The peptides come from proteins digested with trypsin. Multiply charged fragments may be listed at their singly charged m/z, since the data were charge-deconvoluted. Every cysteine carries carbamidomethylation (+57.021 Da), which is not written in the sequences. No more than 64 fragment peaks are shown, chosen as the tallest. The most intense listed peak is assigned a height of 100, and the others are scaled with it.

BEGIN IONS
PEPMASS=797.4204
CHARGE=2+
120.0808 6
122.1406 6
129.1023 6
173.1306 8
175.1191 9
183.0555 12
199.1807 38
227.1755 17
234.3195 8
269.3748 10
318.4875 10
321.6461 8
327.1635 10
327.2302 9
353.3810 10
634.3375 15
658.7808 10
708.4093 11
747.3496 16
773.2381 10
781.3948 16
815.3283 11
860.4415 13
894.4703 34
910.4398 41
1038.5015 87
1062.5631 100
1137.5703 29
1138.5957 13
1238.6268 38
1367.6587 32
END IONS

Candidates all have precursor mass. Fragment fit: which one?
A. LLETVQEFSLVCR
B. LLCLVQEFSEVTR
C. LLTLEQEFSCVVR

Candidate A. Matched b and y fragment ions: 9 for A, 3 for B and 3 for C.

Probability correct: 0.99
Peaks accounted for: 1038.5015 is y8, 910.4398 is y7, 1238.6268 is y10, 199.1807 is a2, 1367.6587 is y11, 1137.5703 is y9, 227.1755 is b2, 781.3948 is y6, 634.3375 is y5, 175.1191 is y1, 120.0808 is immonium F